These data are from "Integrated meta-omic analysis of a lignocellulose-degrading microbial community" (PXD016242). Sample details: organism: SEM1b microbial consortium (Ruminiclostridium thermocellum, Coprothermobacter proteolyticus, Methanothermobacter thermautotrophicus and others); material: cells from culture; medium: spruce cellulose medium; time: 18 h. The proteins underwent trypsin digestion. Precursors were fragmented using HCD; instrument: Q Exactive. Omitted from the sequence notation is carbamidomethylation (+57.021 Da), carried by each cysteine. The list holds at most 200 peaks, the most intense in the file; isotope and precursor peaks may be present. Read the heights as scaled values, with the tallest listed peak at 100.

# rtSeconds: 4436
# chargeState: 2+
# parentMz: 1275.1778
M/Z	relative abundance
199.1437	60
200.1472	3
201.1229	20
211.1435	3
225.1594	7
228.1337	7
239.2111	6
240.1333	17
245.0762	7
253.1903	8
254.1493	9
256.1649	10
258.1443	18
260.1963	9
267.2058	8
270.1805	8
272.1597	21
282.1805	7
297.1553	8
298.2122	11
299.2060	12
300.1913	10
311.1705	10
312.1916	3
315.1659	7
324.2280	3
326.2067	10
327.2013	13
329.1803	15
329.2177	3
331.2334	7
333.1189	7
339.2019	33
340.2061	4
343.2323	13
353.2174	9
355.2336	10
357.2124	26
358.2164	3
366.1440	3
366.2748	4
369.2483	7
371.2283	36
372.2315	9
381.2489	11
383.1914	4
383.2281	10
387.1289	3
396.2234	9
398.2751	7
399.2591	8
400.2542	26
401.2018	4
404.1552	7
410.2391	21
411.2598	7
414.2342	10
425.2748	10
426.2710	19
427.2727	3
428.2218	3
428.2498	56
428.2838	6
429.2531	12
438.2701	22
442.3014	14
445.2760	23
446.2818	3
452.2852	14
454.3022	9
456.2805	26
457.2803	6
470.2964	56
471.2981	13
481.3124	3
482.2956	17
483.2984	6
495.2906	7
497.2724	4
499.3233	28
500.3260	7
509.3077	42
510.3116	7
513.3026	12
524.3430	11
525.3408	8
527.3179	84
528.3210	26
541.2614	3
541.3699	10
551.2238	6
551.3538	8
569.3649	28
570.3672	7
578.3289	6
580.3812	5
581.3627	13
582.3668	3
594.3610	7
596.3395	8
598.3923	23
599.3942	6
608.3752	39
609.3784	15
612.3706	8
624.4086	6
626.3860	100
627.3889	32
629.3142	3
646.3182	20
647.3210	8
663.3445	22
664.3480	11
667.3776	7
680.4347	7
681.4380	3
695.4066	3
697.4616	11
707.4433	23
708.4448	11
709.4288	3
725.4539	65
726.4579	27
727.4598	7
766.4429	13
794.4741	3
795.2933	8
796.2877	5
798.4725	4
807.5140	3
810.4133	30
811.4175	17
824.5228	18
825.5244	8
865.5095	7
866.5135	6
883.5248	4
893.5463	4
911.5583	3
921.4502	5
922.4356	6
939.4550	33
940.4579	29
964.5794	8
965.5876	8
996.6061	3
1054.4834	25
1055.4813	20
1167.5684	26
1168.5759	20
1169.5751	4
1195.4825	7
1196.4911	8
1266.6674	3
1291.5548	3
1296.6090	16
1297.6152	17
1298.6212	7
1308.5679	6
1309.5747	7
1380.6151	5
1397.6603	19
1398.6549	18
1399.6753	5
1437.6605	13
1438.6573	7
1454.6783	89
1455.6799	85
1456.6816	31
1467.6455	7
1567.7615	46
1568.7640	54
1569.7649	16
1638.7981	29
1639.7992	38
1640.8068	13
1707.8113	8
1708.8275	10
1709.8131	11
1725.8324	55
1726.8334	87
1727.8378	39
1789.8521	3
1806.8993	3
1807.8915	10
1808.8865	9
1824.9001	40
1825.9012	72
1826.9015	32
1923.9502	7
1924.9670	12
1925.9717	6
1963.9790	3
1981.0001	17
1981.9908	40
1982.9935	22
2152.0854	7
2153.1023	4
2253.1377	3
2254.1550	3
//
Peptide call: VVVTGLGVVSALGTEIDEFW(+31.99)NAIK, 0.90
Modified residues: dioxidation on W20
Molecular formula: C116H185N27O37
Mass error: -0.6 ppm
Bond coverage: 21 of 23
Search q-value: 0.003
From protein: 3-oxoacyl-[acyl-carrier-protein] synthase 2 (Cthe_0932, A3DDY7)
Annotated peaks: 626.39 -> b(7); 1454.68 -> y(12); 1726.83 -> y(15) 13C; 1455.68 -> y(12) 13C; 1825.90 -> y(16) 13C; 725.45 -> b(8); 199.14 -> b(2); 428.25 -> y(4)-NH3; 1725.83 -> y(15); 1568.76 -> y(13) 13C; 1567.76 -> y(13); 1824.90 -> y(16); 1981.99 -> y(18) 13C; 1727.84 -> y(15) 13C2; 608.38 -> b(7)-H2O; 1639.80 -> y(14) 13C; 371.23 -> VTGL internal; 939.46 -> y(7); 627.39 -> b(7) 13C; 1826.90 -> y(16) 13C2; 1456.68 -> y(12) 13C2; 810.41 -> y(6); 1638.80 -> y(14); 940.46 -> y(7) 13C; 569.36 -> b(6); 726.46 -> b(8) 13C; 456.28 -> b(5); 1167.57 -> y(9); 357.21 -> VVTG internal; 1054.48 -> y(8); 445.28 -> y(4); 598.39 -> a(7); 707.44 -> b(8)-H2O; 663.34 -> y(5); 438.27 -> b(5)-H2O; 1982.99 -> y(18) 13C2; 272.16 -> TGL internal; 646.32 -> y(5)-NH3; 201.12 -> VT internal; 1055.48 -> y(8) 13C; 1168.58 -> y(9) 13C; 1397.66 -> y(11); 824.52 -> b(9); 1398.65 -> y(11) 13C; 258.14 -> VTG internal; 1297.62 -> y(10) 13C; 240.13 -> VTG-H2O internal; 811.42 -> y(6) 13C; 1981.00 -> y(18); 1569.76 -> y(13) 13C2; 1296.61 -> y(10); 329.18 -> TGLG internal; 609.38 -> b(7)-H2O 13C; 1437.66 -> y(12)-NH3; 327.20 -> GLGV internal; 1640.81 -> y(14) 13C2; 1924.97 -> y(17) 13C; 429.25 -> y(4)-NH3 13C; 298.21 -> b(3); 697.46 -> a(8); 708.44 -> b(8)-H2O 13C; 664.35 -> y(5) 13C; 381.25 -> b(4)-H2O; 1708.83 -> y(15)-H2O 13C; 256.16 -> GVV internal; 541.37 -> a(6); 300.19 -> VVT internal; 254.15 -> TGL-H2O internal; 260.20 -> y(2); 372.23 -> VTGL internal 13C; 964.58 -> b(11)-H2O; 399.26 -> b(4); 270.18 -> LGV internal; 647.32 -> y(5)-NH3 13C; 825.52 -> b(9) 13C; 551.35 -> b(6)-H2O; 1707.81 -> y(15)-H2O; 965.59 -> b(11)-H2O 13C; 1923.95 -> y(17); 228.13 -> GLG internal; 331.23 -> y(3); 1298.62 -> y(10) 13C2; 404.16 -> W(+31.99)NA internal; 570.37 -> b(6) 13C; 727.46 -> b(8) 13C2; 333.12 -> W(+31.99)N internal; 1438.66 -> y(12)-NH3 13C; 282.18 -> VVT-H2O internal; 369.25 -> LGVV internal; 245.08 -> DE internal; 457.28 -> b(5) 13C; 922.44 -> y(7)-NH3; 551.22 -> FW(+31.99)NA internal; 428.28 -> a(5); 1925.97 -> y(17) 13C2; 599.39 -> a(7) 13C; 921.45 -> y(7)-H2O; 401.20 -> LGTE internal; 893.55 -> b(10)-H2O; 1169.58 -> y(9) 13C2; 1806.90 -> y(16)-H2O; 358.22 -> VVTG internal 13C; 446.28 -> y(4) 13C; 366.14 -> FW(+31.99) internal; 1266.67 -> p-NH3²⁺; 200.15 -> b(2) 13C; 911.56 -> b(10)